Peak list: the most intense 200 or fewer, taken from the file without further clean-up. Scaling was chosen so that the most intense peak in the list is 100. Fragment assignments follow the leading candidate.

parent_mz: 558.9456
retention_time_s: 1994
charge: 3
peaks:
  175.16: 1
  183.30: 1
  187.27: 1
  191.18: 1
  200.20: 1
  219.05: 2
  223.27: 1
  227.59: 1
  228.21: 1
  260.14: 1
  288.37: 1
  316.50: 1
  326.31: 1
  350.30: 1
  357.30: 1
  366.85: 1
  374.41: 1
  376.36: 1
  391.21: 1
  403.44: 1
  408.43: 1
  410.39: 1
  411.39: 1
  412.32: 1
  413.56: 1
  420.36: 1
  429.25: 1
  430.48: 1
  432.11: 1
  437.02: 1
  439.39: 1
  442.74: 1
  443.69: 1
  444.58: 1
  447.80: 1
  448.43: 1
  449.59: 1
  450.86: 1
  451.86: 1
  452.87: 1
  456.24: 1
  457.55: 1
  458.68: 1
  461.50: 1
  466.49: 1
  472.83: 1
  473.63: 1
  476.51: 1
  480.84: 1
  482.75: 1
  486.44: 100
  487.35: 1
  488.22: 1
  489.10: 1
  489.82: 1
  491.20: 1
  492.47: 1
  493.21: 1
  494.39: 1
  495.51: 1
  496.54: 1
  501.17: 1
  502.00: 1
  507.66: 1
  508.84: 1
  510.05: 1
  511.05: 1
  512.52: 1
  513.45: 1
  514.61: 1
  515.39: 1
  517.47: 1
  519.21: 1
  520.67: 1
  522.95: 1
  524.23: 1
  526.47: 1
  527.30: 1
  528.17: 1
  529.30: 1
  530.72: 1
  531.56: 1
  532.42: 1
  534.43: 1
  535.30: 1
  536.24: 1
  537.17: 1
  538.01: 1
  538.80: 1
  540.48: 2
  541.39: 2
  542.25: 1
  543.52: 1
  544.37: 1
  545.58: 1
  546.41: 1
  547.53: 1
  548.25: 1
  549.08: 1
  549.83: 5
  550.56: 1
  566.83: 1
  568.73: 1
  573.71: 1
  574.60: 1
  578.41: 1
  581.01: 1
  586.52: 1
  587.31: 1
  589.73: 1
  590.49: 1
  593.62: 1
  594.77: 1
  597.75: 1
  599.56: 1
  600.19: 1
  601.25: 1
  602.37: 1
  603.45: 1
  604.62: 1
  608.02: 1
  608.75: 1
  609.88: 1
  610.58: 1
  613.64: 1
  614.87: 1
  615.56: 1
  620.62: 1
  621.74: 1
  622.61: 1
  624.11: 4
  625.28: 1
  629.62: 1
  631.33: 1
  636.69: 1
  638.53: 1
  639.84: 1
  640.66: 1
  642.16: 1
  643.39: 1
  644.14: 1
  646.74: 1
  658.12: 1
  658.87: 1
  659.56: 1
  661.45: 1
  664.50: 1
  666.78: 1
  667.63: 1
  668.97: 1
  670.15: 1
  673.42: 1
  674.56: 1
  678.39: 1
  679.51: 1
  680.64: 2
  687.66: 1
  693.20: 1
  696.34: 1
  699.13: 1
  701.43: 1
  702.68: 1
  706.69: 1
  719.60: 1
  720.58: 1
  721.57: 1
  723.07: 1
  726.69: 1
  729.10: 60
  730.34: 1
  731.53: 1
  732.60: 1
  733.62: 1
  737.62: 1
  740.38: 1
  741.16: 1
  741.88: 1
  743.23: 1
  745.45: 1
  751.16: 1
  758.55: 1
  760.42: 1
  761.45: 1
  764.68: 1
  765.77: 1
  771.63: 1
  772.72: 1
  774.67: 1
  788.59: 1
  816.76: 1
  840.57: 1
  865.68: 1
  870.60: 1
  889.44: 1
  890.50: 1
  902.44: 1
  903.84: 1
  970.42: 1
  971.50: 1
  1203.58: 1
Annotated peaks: 219.05 b2, 486.44 y12(3+), 624.11 y10(2+), 729.10 y12(2+)
Candidate: FAPINVENSEENRR
Estimated confidence: 90%
Competing matches: -
Mods: none | Chemical formula: C70H111N23O25 | Calculated monoisotopic mass: 1673.8121 Da | Mass error: +1.7 ppm | Intensity explained: 74% | Bond coverage: 2 of 13 | Observed mass: 1673.815 Da | Order not fixed by the main ion series: F1-A2, P3-I4, N5-R14

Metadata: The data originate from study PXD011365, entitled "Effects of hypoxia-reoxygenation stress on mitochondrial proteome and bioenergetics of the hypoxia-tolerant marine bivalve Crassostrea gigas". This one is from Magallana gigas. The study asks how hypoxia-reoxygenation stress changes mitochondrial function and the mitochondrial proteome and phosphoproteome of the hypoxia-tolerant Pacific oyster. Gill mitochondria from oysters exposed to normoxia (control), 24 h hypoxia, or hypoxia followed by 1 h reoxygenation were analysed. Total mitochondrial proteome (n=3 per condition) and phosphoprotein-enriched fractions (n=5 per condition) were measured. The digest was prepared with trypsin. The technique used to fragment the peptides was CID. MS2 resolution: low (0.5 m/z tolerance).